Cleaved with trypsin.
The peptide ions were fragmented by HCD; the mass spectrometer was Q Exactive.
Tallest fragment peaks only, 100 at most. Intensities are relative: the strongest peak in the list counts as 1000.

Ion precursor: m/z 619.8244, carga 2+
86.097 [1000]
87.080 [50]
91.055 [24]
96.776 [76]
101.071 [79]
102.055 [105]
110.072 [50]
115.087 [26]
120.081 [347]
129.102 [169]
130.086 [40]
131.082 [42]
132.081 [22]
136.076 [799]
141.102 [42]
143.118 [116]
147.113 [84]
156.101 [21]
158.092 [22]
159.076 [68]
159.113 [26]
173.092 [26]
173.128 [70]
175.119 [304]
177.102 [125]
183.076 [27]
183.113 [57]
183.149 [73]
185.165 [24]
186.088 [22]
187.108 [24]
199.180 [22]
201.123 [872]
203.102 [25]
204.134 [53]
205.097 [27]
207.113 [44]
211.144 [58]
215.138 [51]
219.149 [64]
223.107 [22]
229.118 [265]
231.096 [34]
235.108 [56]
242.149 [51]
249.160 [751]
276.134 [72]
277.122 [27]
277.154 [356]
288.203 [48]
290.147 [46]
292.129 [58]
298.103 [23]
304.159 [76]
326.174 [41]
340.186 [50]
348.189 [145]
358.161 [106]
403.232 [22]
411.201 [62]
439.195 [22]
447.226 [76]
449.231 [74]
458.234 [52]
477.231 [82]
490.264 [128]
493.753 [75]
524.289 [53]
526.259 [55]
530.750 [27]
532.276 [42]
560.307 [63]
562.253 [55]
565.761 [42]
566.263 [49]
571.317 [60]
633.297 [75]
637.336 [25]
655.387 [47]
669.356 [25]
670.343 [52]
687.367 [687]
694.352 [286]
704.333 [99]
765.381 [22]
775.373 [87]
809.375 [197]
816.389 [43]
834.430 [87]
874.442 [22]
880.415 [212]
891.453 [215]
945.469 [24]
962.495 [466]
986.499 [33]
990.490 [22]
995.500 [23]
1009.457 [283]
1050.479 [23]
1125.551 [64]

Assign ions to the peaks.
147.113 y1 +K, 477.231 y4 +ENS, 687.367 y6 +PL, 834.430 y7 +F, 962.495 y9 +AG, 1125.551 y10 +Y, 277.154 b2 +LY, 348.189 b3 +A, 891.453 b8, 129.102 y1-H2O, 130.086 y1-NH3, 669.356 y6-H2O, 670.343 y6-NH3, 874.442 y8-NH3, 945.469 y9-NH3, 249.160 a2, 177.102 internal GF-CO, 183.149 internal PL-CO, 205.097 internal GF, 207.113 internal YA-CO, 211.144 internal PL, 235.108 internal YA, 276.134 internal AGF, 292.129 internal YAG, 340.186 internal PLE, 439.195 internal YAGF, 86.097 imm(L/I), 102.055 imm(E), 120.081 imm(F), 136.076 imm(Y)

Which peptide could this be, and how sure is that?
LYAGFPLENSK
Confidence: confident

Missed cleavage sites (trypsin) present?
None were missed.

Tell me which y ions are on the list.
y1, y4, y6, y7, y9 and y10.

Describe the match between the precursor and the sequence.
Compared with the calculated m/z (619.8244), the error amounts to 0.0 ppm.

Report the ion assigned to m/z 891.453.
m/z 891.453 is assigned as b8, that is, the first 8 residues (LYAGFPLE), charge 1+.